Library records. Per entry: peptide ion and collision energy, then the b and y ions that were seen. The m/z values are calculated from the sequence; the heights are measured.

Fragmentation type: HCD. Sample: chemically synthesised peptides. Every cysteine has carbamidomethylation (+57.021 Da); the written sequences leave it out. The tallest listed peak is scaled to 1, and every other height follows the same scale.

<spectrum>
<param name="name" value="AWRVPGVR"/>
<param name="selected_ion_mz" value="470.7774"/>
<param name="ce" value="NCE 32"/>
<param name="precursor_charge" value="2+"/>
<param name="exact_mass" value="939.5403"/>
<mz>175.119 258.124 342.219 414.225 428.262 435.259 513.293 527.330 667.367 766.436</mz>
<I>1.000 0.428 0.143 0.357 0.857 0.071 0.214 0.643 0.428 0.500</I>
<assignment>"y1" "b2" "y6++" "b3" "y4" "y7++" "b4" "y5" "b6" "b7"</assignment>
</spectrum>

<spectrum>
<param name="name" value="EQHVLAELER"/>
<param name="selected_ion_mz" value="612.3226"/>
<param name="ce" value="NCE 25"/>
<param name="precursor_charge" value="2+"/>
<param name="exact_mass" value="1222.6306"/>
<mz>175.119 258.108 304.162 395.167 417.246 483.772 494.236 546.288 547.801 607.320 617.325 678.357 730.409 807.400 829.478 966.537 1049.526</mz>
<I>0.080 0.080 0.030 0.320 0.080 1.000 0.240 0.110 0.080 0.110 0.370 0.030 0.790 0.020 0.340 0.210 0.010</I>
<assignment>"y1" "b2" "y2" "b3" "y3" "y8++" "b4" "y4" "y9++" "b5" "y5" "b6" "y6" "b7" "y7" "y8" "b9"</assignment>
</spectrum>

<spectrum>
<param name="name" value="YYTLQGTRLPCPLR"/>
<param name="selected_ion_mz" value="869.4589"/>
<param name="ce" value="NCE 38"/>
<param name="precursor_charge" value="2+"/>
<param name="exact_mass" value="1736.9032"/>
<mz>175.119 288.203 327.134 385.256 428.182 456.266 535.300 541.266 545.286 599.330 642.339 655.872 669.324 706.396 755.423 787.927 983.495 1069.594 1096.579 1193.631 1197.652 1353.662 1450.715 1563.799</mz>
<I>1.000 0.030 0.750 0.230 0.520 0.030 0.060 0.040 0.030 0.040 0.540 0.080 0.020 0.070 0.250 0.050 0.150 0.090 0.050 0.020 0.020 0.070 0.020 0.060</I>
<assignment>"y1" "y2" "b2" "y3" "b3" "y7++" "y9++" "b4" "y4" "y10++" "y5" "y11++" "b5" "y12++" "y6" "y13++" "b8" "y9" "b9" "b10" "y10" "b11" "b12" "b13"</assignment>
</spectrum>

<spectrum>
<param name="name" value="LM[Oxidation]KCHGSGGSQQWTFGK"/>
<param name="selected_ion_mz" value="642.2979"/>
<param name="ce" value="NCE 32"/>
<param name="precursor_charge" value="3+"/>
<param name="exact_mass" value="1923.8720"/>
<mz>147.113 204.134 261.127 351.203 372.170 383.698 415.686 452.250 580.253 638.330 644.282 688.821 766.388 768.836 832.884 894.447 906.401 1031.440 1038.500 1095.522 1182.554 1239.575</mz>
<I>0.460 0.900 0.280 0.940 0.140 0.090 0.100 0.610 0.130 0.800 0.420 0.130 0.410 0.130 1.000 0.290 0.490 0.110 0.130 0.300 0.120 0.150</I>
<assignment>"y1" "y2" "b2" "y3" "b6++" "y6++" "b7++" "y4" "b11++" "y5" "b12++" "y13++" "y6" "y14++" "y15++" "y7" "y16++" "b10" "y9" "y10" "y11" "y12"</assignment>
</spectrum>

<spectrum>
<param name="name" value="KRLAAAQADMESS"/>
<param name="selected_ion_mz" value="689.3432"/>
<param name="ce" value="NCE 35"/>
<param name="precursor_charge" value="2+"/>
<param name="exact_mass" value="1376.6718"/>
<mz>106.050 193.082 285.203 306.203 322.124 370.232 398.287 405.751 453.165 463.264 469.325 528.785 540.362 568.192 593.306 611.399 636.822 639.229 739.457 810.494 925.521 1056.562 1185.604</mz>
<I>0.110 0.290 0.040 0.010 0.050 0.090 0.020 0.080 0.040 1.000 0.070 0.220 0.140 0.020 0.420 0.180 0.190 0.010 0.270 0.210 0.710 0.220 0.220</I>
<assignment>"y1" "y2" "b2" "b6++" "y3" "b7++" "b3" "b8++" "y4" "b9++" "b4" "b10++" "b5" "y5" "b11++" "b6" "b12++" "y6" "b7" "b8" "b9" "b10" "b11"</assignment>
</spectrum>

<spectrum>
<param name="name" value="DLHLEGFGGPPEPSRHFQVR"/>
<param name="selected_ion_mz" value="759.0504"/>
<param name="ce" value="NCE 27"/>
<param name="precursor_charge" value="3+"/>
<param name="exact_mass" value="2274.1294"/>
<mz>175.119 366.177 479.261 513.783 608.304 665.325 675.357 686.373 703.868 732.379 805.913 812.394 834.424 869.415 898.945 937.453 955.487 1024.016 1249.585</mz>
<I>0.110 0.590 0.190 0.120 0.160 0.060 0.090 0.070 0.110 0.240 0.110 0.040 0.750 0.040 1.000 0.030 0.930 0.100 0.040</I>
<assignment>"y1" "b3" "b4" "y8++" "b5" "b6" "y11++" "y5" "y12++" "y13++" "y14++" "b7" "y15++" "b8" "y16++" "b17++" "y17++" "y18++" "b12"</assignment>
</spectrum>

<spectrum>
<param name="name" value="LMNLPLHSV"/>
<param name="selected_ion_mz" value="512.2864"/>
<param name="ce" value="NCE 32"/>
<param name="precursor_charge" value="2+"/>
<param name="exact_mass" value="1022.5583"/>
<mz>118.086 205.118 228.134 245.132 342.177 359.175 455.261 472.259 552.314 665.398 779.441 910.482</mz>
<I>0.040 0.050 0.060 0.340 0.550 0.450 0.070 0.040 1.000 0.250 0.540 0.190</I>
<assignment>"y1" "y2" "y4++" "b2" "y3" "b3" "y4" "b4" "y5" "y6" "y7" "y8"</assignment>
</spectrum>

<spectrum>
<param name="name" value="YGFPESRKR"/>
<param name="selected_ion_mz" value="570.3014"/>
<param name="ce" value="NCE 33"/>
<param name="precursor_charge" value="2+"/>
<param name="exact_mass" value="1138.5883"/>
<mz>175.119 221.092 273.677 368.160 386.725 460.259 488.770 546.347 772.442 965.484</mz>
<I>1.000 0.375 0.250 0.125 0.750 0.375 0.375 0.125 0.500 0.750</I>
<assignment>"y1" "b2" "y4++" "b3" "y6++" "y7++" "y8++" "y4" "y6" "b8"</assignment>
</spectrum>

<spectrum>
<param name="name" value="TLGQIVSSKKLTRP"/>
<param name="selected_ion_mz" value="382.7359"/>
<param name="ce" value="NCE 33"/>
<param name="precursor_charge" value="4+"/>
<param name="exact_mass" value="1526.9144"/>
<mz>116.071 215.139 272.160 371.750 373.219 400.219 415.266 458.782 486.303 508.317 513.303 564.859 614.398 657.399 742.493 829.525 916.557</mz>
<I>0.110 0.300 0.050 0.160 0.120 0.210 0.180 1.000 0.540 0.470 0.070 0.170 0.630 0.080 0.130 0.060 0.200</I>
<assignment>"y1" "b2" "b3" "y6++" "y3" "b4" "y7++" "y8++" "y4" "y9++" "b5" "y10++" "y5" "y12++" "y6" "y7" "y8"</assignment>
</spectrum>

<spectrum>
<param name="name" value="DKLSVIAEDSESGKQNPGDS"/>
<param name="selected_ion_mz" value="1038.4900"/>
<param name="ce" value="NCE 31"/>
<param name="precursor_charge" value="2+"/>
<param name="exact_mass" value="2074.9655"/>
<mz>221.077 244.129 357.213 375.151 444.245 489.194 543.314 617.253 656.398 727.435 745.348 794.397 802.369 851.418 856.477 889.401 899.945 971.504 980.977 985.969 1018.444 1105.476 1187.579 1220.503 1274.611 1349.545 1420.582 1459.728 1533.666 1587.786 1632.735 1701.829 1719.767</mz>
<I>0.030 0.200 0.320 1.000 0.180 0.150 0.330 0.030 0.240 0.120 0.070 0.030 0.120 0.070 0.060 0.150 0.030 0.110 0.030 0.110 0.060 0.150 0.050 0.110 0.030 0.140 0.280 0.040 0.170 0.030 0.040 0.110 0.040</I>
<assignment>"y2" "b2" "b3" "y4" "b4" "y5" "b5" "y6" "b6" "b7" "y7" "b15++" "y8" "b16++" "b8" "y9" "b17++" "b9" "y19++" "b19++" "y10" "y11" "b11" "y12" "b12" "y13" "y14" "b14" "y15" "b15" "y16" "b16" "y17"</assignment>
</spectrum>

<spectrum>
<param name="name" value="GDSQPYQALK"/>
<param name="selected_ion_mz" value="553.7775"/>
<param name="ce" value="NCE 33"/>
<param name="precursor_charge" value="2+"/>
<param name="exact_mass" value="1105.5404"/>
<mz>147.113 173.056 260.088 260.197 331.234 360.208 388.146 459.293 622.356 719.409 847.467 934.499</mz>
<I>0.090 0.140 0.060 0.040 0.080 0.080 0.020 0.050 0.060 1.000 0.010 0.030</I>
<assignment>"y1" "b2" "b3" "y2" "y3" "y6++" "b4" "y4" "y5" "y6" "y7" "y8"</assignment>
</spectrum>

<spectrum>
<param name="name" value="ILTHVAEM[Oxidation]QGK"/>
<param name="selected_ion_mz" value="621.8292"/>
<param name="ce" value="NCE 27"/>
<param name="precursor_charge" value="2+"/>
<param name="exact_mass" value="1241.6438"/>
<mz>147.113 204.134 227.175 328.223 332.193 456.236 458.221 465.282 479.228 508.745 548.776 564.350 565.287 608.271 635.388 679.308 764.430 778.376 911.466 915.435 1016.483 1039.524 1096.546 1129.567</mz>
<I>0.040 0.090 0.210 0.080 0.040 0.020 0.490 0.180 0.080 1.000 0.020 0.290 0.260 0.110 0.070 0.570 0.060 0.370 0.040 0.190 0.240 0.050 0.040 0.010</I>
<assignment>"y1" "y2" "b2" "b3" "y3" "b8++" "y8++" "b4" "y4" "y9++" "b10++" "b5" "y10++" "y5" "b6" "y6" "b7" "y7" "b8" "y8" "y9" "b9" "b10" "y10"</assignment>
</spectrum>